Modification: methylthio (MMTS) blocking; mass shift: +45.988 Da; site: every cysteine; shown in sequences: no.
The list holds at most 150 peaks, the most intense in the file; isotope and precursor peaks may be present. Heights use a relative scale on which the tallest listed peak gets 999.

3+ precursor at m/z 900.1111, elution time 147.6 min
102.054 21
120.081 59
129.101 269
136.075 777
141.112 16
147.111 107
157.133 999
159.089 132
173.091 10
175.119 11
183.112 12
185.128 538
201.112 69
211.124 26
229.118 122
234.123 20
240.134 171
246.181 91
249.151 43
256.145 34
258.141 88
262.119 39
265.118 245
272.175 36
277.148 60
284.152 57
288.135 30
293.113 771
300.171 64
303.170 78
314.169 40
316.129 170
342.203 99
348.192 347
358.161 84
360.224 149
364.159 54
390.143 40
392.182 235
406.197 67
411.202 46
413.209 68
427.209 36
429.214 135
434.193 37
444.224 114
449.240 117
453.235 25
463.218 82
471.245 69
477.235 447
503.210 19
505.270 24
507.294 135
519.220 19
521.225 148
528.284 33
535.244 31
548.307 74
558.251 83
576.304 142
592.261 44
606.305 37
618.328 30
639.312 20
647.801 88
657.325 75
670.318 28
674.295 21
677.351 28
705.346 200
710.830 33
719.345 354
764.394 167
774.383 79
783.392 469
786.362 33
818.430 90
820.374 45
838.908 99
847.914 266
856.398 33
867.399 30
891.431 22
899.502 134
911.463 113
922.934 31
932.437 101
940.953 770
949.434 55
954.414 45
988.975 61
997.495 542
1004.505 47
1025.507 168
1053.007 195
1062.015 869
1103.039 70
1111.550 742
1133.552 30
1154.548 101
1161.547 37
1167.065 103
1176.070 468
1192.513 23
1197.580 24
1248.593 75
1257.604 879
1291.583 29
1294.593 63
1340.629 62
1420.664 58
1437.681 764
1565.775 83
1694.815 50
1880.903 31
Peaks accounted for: 147.111 [y1 +K], 246.181 [y2 +V], 360.224 [y3 +N], 507.294 [y4 +F], 764.394 [y6 +EQ], 911.463 [y7 +F], 1025.507 [y8 +N], 1154.548 [y9 +E], 1340.629 [y10 +W], 1437.681 [y11 +P], 719.345 [y11++], 1565.775 [y12 +K], 783.392 [y12++], 1694.815 [y13 +E], 847.914 [y13++], 1880.903 [y14 +W], 940.953 [y14++], 997.495 [y15++ +L], 1062.015 [y16++ +E], 1111.550 [y17++ +V], 1176.070 [y18++ +E], 1257.604 [y19++ +Y], 185.128 [b2 +AI], 348.192 [b3 +Y], 477.235 [b4 +E], 576.304 [b5 +V], 705.346 [b6 +E], 818.430 [b7 +L], 1004.505 [b8 +W], 1133.552 [b9 +E], 129.101 [y1-H2O], 618.328 [y5-NH3], 1420.664 [y11-NH3], 710.830 [y11-NH3++], 774.383 [y12-H2O++], 838.908 [y13-H2O++], 932.437 [y14-NH3++], 988.975 [y15-NH3++], 1053.007 [y16-H2O++], 1103.039 [y17-NH3++], 1167.065 [y18-H2O++], 1248.593 [y19-H2O++], 1161.547 [b18-NH3++], 157.133 [a2], 449.240 [a4], 548.307 [a5], 677.351 [a6], 229.118 [EV internal], 234.123 [NF-CO internal], 262.119 [NF internal], 265.118 [YE-CO internal], 272.175 [LW-CO internal], 288.135 [WE-CO internal], 293.113 [YE internal], 300.171 [LW internal], 316.129 [WE internal], 342.203 [VEL internal], 358.161 [EVE internal], 392.182 [YEV internal], 406.197 [IYE internal], 411.202 [ELW-H2O internal], 429.214 [ELW internal], 444.224 [WEK internal], 471.245 [EVEL internal], 519.220 [NFEQ internal], 521.225 [YEVE internal], 528.284 [VELW internal], 674.295 [PWENF internal], 102.054 [immonium E], 120.081 [immonium F], 136.075 [immonium Y]
Hits:
1) AIYEVELWEKPWENFEQFNVK [confident]
Modified residues: none | Elemental formula: C129H180N28O36 | Calculated monoisotopic mass: 2697.3115 Da | Precursor mass error: -0.0 ppm | Matched intensity: 87% | Bonds covered: 18 of 20 | Observed mass: 2697.311 Da

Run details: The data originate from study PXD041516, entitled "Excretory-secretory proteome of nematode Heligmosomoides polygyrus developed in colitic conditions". The sample is from Heligmosomoides polygyrus bakeri. Conditions of this sample: material: excretory-secretory products; time: L4 stage (6 days post infection). Digestion protease: trypsin. Recorded on LTQ Orbitrap Elite.